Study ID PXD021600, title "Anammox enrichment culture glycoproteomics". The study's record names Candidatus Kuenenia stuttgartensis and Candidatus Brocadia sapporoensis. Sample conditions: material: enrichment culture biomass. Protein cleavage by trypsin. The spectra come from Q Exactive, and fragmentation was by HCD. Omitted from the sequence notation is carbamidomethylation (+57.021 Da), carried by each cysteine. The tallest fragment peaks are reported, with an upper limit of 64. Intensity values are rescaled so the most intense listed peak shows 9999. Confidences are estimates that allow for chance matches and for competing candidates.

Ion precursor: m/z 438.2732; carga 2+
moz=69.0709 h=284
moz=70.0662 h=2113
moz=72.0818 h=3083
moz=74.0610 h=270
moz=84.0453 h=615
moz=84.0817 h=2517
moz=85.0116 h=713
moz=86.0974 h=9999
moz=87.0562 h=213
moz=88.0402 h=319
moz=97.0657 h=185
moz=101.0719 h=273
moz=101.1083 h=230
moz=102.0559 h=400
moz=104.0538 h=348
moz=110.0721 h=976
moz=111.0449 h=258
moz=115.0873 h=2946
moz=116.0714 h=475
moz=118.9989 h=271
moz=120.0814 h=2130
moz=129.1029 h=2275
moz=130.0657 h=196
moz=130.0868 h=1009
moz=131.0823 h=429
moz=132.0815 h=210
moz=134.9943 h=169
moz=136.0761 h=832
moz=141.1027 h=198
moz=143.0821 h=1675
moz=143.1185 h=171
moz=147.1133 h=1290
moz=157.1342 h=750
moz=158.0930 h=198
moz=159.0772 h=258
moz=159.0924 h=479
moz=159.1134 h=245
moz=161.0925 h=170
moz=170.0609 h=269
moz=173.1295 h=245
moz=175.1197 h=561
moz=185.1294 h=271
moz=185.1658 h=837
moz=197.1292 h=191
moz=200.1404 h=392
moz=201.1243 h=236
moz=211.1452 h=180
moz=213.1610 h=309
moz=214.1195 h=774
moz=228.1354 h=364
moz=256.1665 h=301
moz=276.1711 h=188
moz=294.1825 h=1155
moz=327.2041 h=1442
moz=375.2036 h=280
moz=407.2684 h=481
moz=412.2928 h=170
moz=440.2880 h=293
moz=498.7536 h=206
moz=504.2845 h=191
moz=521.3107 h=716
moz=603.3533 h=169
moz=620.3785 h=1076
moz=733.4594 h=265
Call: AAIVNLFK (confidence 99%)
Monoisotopic mass: 874.5276 Da
Error: +4.8 ppm
Intensity explained: 74%
Bonds covered: 6 of 7
Source protein: Uncharacterized protein (KSMBR1_2765, Q1Q0Z5)
Residues: 356-363
Stretches of unproven order: none
Annotation:
moz=69.0709 h=284 ann=n/a
moz=70.0662 h=2113 ann=n/a
moz=72.0818 h=3083 ann=immonium V
moz=74.0610 h=270 ann=n/a
moz=84.0453 h=615 ann=n/a
moz=84.0817 h=2517 ann=immonium K-NH3
moz=85.0116 h=713 ann=n/a
moz=86.0974 h=9999 ann=immonium L/I
moz=87.0562 h=213 ann=immonium N
moz=88.0402 h=319 ann=n/a
moz=97.0657 h=185 ann=n/a
moz=101.0719 h=273 ann=n/a
moz=101.1083 h=230 ann=immonium K
moz=102.0559 h=400 ann=n/a
moz=104.0538 h=348 ann=n/a
moz=110.0721 h=976 ann=n/a
moz=111.0449 h=258 ann=n/a
moz=115.0873 h=2946 ann=a2
moz=116.0714 h=475 ann=n/a
moz=118.9989 h=271 ann=n/a
moz=120.0814 h=2130 ann=immonium F
moz=129.1029 h=2275 ann=y1-H2O
moz=130.0657 h=196 ann=n/a
moz=130.0868 h=1009 ann=y1-NH3
moz=131.0823 h=429 ann=n/a
moz=132.0815 h=210 ann=n/a
moz=134.9943 h=169 ann=n/a
moz=136.0761 h=832 ann=n/a
moz=141.1027 h=198 ann=n/a
moz=143.0821 h=1675 ann=b2
moz=143.1185 h=171 ann=n/a
moz=147.1133 h=1290 ann=y1
moz=157.1342 h=750 ann=internal-AI-CO
moz=158.0930 h=198 ann=n/a
moz=159.0772 h=258 ann=n/a
moz=159.0924 h=479 ann=n/a
moz=159.1134 h=245 ann=n/a
moz=161.0925 h=170 ann=n/a
moz=170.0609 h=269 ann=n/a
moz=173.1295 h=245 ann=n/a
moz=175.1197 h=561 ann=n/a
moz=185.1294 h=271 ann=internal-AI
moz=185.1658 h=837 ann=internal-IV-CO
moz=197.1292 h=191 ann=n/a
moz=200.1404 h=392 ann=internal-NL-CO
moz=201.1243 h=236 ann=n/a
moz=211.1452 h=180 ann=n/a
moz=213.1610 h=309 ann=internal-IV
moz=214.1195 h=774 ann=internal-VN
moz=228.1354 h=364 ann=internal-NL
moz=256.1665 h=301 ann=b3
moz=276.1711 h=188 ann=y2-H2O
moz=294.1825 h=1155 ann=y2
moz=327.2041 h=1442 ann=internal-IVN
moz=375.2036 h=280 ann=internal-NLF
moz=407.2684 h=481 ann=y3
moz=412.2928 h=170 ann=n/a
moz=440.2880 h=293 ann=internal-IVNL
moz=498.7536 h=206 ann=n/a
moz=504.2845 h=191 ann=y4-NH3
moz=521.3107 h=716 ann=y4
moz=603.3533 h=169 ann=y5-NH3
moz=620.3785 h=1076 ann=y5
moz=733.4594 h=265 ann=y6